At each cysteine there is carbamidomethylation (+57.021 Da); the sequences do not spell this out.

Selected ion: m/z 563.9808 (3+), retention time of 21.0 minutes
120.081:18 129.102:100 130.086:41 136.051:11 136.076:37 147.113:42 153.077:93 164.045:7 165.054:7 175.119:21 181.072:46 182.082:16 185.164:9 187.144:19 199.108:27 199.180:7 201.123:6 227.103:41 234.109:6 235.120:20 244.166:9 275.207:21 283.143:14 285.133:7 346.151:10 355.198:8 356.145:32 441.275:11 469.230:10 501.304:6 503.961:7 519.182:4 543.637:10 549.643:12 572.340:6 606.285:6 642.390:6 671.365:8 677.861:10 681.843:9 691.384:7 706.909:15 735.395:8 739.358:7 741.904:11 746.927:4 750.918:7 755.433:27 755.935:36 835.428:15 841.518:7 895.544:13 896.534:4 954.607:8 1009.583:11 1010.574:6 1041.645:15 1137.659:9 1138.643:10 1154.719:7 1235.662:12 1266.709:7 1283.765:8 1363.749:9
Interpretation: (carb)-HPEELSLLRAPEKK
Match probability: 99%
Modifications: carbamylation on the N-terminus | Elemental formula: C74H124N22O23 | Calculated monoisotopic mass: 1688.9210 Da | Cleavages seen: 11 of 13 | Source protein: Fermitin family homolog 3 (FERMT3, Q86UX7) | Location: 135-148 | Protein's organism: Homo sapiens | Order not shown by the fragments: L8-R9, P11-E12
Fragment assignments:
y1	147.113
y2	275.207
y4	501.304
y5	572.340
y7	841.518
y8	954.607
y9	1041.645
y10	1154.719
y11	1283.765
y11++	642.390
y12++	706.909
y13++	755.433
y13+++	503.961
b1	181.072
y1-H2O	129.102
y1-NH3	130.086
y13-NH3++	746.927
a1	153.077
PEK internal	355.198
PEE internal	356.145
PEEL internal	469.230
y13++ M+1	755.935

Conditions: The analysed material came from Homo sapiens. Sample conditions: material: lung tissue; clinical group: lung squamous cell carcinoma tumor; method: label-free LC-MS/MS, Q Exactive, basic reversed-phase fractionation; fraction: bRPLC fraction 03. Proteolysis was carried out with trypsin. Tandem mass spectra were obtained by HCD.